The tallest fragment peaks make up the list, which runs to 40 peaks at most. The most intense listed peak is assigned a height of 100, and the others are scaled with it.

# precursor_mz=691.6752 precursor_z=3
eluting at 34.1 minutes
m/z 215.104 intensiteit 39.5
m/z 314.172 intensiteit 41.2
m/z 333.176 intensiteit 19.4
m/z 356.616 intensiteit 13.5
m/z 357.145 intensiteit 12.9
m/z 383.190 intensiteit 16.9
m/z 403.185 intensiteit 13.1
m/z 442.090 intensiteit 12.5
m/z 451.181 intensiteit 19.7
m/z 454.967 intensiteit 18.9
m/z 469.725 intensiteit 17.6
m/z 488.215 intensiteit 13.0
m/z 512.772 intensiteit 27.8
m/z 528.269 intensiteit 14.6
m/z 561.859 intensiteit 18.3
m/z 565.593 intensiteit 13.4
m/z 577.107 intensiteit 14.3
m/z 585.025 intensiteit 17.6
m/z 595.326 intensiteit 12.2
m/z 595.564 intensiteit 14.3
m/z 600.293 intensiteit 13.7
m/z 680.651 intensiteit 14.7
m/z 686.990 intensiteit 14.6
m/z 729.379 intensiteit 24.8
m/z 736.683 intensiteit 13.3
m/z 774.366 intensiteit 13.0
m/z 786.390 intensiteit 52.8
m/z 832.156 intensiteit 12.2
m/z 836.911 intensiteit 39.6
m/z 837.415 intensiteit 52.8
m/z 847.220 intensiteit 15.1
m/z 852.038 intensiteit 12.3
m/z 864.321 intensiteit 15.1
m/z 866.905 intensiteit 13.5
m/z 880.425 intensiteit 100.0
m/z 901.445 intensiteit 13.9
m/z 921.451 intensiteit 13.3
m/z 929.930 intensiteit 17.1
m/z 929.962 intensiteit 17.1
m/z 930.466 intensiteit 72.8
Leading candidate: DVVSTDFIGDTRSSIFDAK
How sure: highly likely, 90%
PTMs: none; Error: -1.2 ppm; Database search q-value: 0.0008; Neutral mass: 2072.004 Da; Cleavage: one end was not made by the enzyme; Order taken from the database: D1-V2, D6-D10, T11-F16, D17-K19
Assignments:
y3+	333.176
y9++	512.772
y14++	786.390
y15++	836.911
y16++	880.425
y17++	929.962
b2+	215.104
b3+	314.172
y17-NH3++	921.451
b4-H2O+	383.190
int(VSTD)	403.185
int(STDF)	451.181
y15++ iso1	837.415

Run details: Mass spectrometer used: timsTOF Pro.